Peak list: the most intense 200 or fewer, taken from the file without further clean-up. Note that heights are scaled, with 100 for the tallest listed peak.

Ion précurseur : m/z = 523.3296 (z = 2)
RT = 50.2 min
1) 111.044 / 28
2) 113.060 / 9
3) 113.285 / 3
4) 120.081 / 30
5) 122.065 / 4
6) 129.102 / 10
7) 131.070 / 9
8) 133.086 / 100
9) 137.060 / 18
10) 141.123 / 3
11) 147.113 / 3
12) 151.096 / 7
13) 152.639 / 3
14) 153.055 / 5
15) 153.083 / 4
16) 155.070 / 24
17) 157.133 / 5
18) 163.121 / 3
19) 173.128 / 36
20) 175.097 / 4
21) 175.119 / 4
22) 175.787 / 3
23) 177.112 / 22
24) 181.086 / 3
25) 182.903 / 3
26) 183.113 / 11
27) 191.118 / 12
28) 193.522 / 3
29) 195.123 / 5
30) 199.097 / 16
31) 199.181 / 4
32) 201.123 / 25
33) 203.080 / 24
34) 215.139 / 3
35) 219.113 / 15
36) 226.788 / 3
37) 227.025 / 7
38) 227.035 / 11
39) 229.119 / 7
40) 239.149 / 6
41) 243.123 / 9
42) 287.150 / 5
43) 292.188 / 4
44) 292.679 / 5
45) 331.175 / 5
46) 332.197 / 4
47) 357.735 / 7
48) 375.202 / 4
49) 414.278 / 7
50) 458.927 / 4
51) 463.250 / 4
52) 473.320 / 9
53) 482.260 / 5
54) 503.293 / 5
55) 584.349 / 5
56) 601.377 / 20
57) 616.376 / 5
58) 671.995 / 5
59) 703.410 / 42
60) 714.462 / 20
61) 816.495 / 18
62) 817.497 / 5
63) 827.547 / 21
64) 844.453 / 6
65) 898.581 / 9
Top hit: FALLQKVRA, probability 0.99
Modified residues: none
Molecular formula: C49H84N14O11
Theoretical neutral mass: 1044.6444 Da
Matched intensity: 23%
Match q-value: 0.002
Precursor neutral mass: 1044.645 Da
Order taken from the database: K6-A9
Peak annotations: 120.081 (Imm-F); 191.118 (a2); 219.113 (b2); 292.679 (y5-NH3²⁺); 332.197 (b3); 357.735 (y6²⁺); 414.278 (y7²⁺); 473.320 (y4); 584.349 (y5-NH3); 601.377 (y5); 714.462 (y6); 827.547 (y7); 898.581 (y8)

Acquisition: This one is from Homo sapiens. Conditions of this sample: material: lung tumor tissue; clinical group: non-small cell lung carcinoma; extract: MHC class I immunoprecipitation (W6/32), eluted peptides. Prep note: protease digestion skipped. MS/MS acquired on orbitrap.